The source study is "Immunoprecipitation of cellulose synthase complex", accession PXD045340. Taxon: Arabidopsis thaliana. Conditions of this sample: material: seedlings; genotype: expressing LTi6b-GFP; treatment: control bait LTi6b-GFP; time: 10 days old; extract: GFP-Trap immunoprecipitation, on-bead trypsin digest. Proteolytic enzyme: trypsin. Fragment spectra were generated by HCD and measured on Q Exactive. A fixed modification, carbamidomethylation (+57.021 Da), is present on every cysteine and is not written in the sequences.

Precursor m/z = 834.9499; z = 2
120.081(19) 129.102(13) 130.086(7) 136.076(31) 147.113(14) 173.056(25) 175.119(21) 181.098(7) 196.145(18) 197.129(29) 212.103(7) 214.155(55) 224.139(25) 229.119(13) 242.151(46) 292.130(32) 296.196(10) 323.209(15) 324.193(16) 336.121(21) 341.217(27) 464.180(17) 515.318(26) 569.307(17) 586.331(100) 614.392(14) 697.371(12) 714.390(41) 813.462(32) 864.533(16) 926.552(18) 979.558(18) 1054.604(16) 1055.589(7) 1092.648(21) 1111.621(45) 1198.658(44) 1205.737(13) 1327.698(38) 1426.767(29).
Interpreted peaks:
m/z 147.11: y1
m/z 515.32: y5
m/z 614.39: y6
m/z 864.53: y8
m/z 979.56: y9
m/z 1092.65: y10
m/z 1205.74: y11
m/z 173.06: b1
m/z 336.12: b2
m/z 464.18: b3
m/z 129.10: y1-H2O
m/z 130.09: y1-NH3
m/z 136.08: immonium Y
Top hit: [Carbamyl]-EYQIIDHLVGPTLK, probability 0.90
Modified residues: carbamylation on the N-terminus; Formula: C76H121N19O23; Mass error: -1.8 ppm; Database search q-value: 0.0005; Measured neutral mass: 1667.885 Da